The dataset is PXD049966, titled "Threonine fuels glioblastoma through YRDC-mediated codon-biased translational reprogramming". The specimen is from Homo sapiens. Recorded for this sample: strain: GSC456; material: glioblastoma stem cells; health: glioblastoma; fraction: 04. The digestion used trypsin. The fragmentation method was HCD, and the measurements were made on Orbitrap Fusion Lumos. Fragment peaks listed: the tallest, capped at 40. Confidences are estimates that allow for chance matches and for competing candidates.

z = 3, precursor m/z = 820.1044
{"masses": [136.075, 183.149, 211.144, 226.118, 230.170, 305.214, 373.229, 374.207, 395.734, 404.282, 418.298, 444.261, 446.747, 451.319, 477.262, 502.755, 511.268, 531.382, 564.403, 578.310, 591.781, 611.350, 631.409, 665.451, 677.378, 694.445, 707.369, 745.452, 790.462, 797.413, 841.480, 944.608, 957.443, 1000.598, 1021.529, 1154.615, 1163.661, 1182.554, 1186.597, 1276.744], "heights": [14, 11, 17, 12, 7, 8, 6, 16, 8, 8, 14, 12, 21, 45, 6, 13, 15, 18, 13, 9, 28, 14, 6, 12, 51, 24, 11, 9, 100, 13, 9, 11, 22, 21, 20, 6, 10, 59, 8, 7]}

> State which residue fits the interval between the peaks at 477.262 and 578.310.
The gap is 101.048, which matches threonine (T), residue mass 101.048.

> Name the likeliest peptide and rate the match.
  (tmtpro)-GDTVIPLYIPQC(cam)GEC(cam)K(tmtpro): 0.99

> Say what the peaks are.
- b5, 790.462
- y7, 1182.554
- b4, 677.378
- y1, 451.319
- y7^2, 591.781
- y5, 957.443
- b7, 1000.598
- int IP, 211.144
- int PLY, 374.207
- imm(Y), 136.075
- y2, 611.350
- y4, 797.413
- int PQ, 226.118
- int IP-28, 183.149
- b8, 1163.661
- b3, 578.310
- tag ion, 305.214
- b9, 1276.744
- b2, 477.262

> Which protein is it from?
Alcohol dehydrogenase class-3 (ADH5, P11766), residues 86 to 101.

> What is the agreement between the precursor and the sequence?
Calculated m/z: 820.1037; error: +0.8 ppm.

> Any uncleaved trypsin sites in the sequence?
Count: 0.